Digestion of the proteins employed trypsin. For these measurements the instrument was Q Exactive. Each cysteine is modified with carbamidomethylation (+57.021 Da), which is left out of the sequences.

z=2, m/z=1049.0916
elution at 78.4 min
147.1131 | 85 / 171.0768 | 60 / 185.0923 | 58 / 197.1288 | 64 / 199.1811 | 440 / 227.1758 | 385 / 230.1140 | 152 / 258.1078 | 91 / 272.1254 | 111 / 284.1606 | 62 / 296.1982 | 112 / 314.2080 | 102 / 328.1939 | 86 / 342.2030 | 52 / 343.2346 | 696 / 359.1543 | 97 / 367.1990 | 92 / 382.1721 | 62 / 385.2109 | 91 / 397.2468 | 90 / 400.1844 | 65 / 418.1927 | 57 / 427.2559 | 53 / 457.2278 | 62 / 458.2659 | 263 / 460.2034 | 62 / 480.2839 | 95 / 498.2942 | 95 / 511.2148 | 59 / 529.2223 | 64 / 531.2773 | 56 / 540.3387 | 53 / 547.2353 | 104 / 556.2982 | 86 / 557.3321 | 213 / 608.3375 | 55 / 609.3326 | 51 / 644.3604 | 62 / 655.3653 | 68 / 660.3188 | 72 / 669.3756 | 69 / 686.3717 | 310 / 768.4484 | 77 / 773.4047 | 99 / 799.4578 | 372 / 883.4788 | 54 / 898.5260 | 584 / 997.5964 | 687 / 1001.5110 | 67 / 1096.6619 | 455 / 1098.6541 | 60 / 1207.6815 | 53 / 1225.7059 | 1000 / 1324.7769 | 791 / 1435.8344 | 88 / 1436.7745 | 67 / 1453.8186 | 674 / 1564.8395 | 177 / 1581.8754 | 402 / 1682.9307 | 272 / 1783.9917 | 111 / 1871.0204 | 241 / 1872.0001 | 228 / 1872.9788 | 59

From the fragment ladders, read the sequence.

Charge 2+ and m/z 1049.0916 put the neutral mass of the precursor at 2096.169 Da.

y ladder, read from the C-terminal end, beginning with water plus a proton (19.018):
y1 147.1131: +128.0953 = K
y3 343.2346: +196.1215 = a gap consistent with P + V
y4 458.2659: +115.0313 = D
y5 557.3321: +99.0662 = V
y6 686.3717: +129.0396 = E
y7 799.4578: +113.0861 = L/I
y8 898.5260: +99.0682 = V
y9 997.5964: +99.0704 = V
y10 1096.6619: +99.0655 = V
y11 1225.7059: +129.0440 = E
y12 1324.7769: +99.0710 = V
y13 1453.8186: +129.0417 = E
y14 1581.8754: +128.0568 = Q
y15 1682.9307: +101.0553 = T
y17 1871.0204: +188.0897 = a gap consistent with S + T
Final y -> MH+: 226.16 = possibly L/I + L/I

b fragments, read from the N-terminus, starting with one proton (1.007):
b2 227.1758: +226.1685 = possibly L/I + L/I
b3 314.2080: +87.0322 = S
b 644.3604: +330.1524 = a gap (residues unknown)
b 773.4047: +129.0443 = E
b 1001.5110: +228.1063 = a gap consistent with D + L/I, or E + V, or M + P

From b 314.2080, y 1682.9307 and the neutral mass: 101.04 = T

Reading, N- to C-terminus: [226.1685]STTQEVEVVVLEVD[196.1215]K (unresolved stretches are given as masses). L = Leu or Ile.

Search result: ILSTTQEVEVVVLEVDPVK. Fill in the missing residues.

226.1685 Da is IL, whose residues add up to 226.168.
196.1215 Da is PV, whose residues add up to 196.121.
Peptide mass: 2096.162 Da (calculated).

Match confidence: 0.99
Ion assignments: 147.1131 [y1+] | 197.1288 [internal PV] | 199.1811 [a2+] | 227.1758 [b2+] | 230.1140 [internal TQ] | 258.1078 [internal QE] | 296.1982 [b3-H2O+] | 314.2080 [b3+] | 342.2030 [internal VLE] | 343.2346 [y3+] | 359.1543 [internal TQE] | 397.2468 [b4-H2O+] | 418.1927 [internal STTQ] | 427.2559 [internal VEVV] | 457.2278 [internal EVEV] | 458.2659 [y4+] | 460.2034 [internal TTQE] | 498.2942 [b5-H2O+] | 557.3321 [y5+] | 644.3604 [b6+] | 686.3717 [y6+] | 773.4047 [b7+] | 799.4578 [y7+] | 883.4788 [y16-H2O++] | 898.5260 [y8+] | 997.5964 [y9+] | 1001.5110 [b9+] | 1096.6619 [y10+] | 1225.7059 [y11+] | 1324.7769 [y12+] | 1453.8186 [y13+] | 1564.8395 [y14-NH3+] | 1581.8754 [y14+] | 1682.9307 [y15+] | 1871.0204 [y17+]